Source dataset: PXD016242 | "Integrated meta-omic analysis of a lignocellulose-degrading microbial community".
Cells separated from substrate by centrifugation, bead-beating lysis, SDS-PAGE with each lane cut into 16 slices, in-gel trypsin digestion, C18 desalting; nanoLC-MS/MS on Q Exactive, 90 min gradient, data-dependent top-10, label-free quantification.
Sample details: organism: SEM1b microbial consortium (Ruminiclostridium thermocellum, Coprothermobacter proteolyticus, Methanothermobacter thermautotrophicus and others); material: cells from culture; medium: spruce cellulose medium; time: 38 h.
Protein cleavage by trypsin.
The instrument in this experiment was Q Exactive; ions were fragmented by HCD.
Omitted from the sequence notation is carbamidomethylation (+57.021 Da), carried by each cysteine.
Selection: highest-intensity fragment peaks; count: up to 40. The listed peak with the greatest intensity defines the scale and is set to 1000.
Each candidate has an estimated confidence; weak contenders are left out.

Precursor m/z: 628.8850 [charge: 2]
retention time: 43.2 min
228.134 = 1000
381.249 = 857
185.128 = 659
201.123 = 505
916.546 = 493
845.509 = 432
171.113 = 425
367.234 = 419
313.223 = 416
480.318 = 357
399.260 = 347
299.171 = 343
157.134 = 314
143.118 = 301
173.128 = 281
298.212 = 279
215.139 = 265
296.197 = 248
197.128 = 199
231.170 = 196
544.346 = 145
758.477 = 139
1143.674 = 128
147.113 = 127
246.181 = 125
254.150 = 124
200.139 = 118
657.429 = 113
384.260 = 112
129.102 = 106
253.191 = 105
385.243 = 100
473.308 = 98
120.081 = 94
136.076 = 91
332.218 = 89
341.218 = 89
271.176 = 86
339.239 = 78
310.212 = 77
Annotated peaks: 129.102 y1-H2O | 143.118 a2 | 147.113 y1 | 171.113 b2 | 200.139 a3 | 228.134 b3 | 246.181 y2 | 299.171 internal LAN | 313.223 a4 | 341.218 b4 | 473.308 y4 | 544.346 y5 | 657.429 y6 | 758.477 y7 | 845.509 y8 | 916.546 y9 | 1143.674 y12
Peptide call: LGGLASTLANIVK
Match probability: 99%
Elemental formula: C56H101N15O17; Calculated mass: 1255.7500 Da; Explained intensity: 44%; Source protein: Pyrophosphate--fructose 6-phosphate 1-phosphotransferase (pfp, A3DCA6); Taxon: Acetivibrio thermocellus; Observed mass: 1255.755 Da; Peptide ends: one end was not made by the enzyme; Stretches of unproven order: N10-I11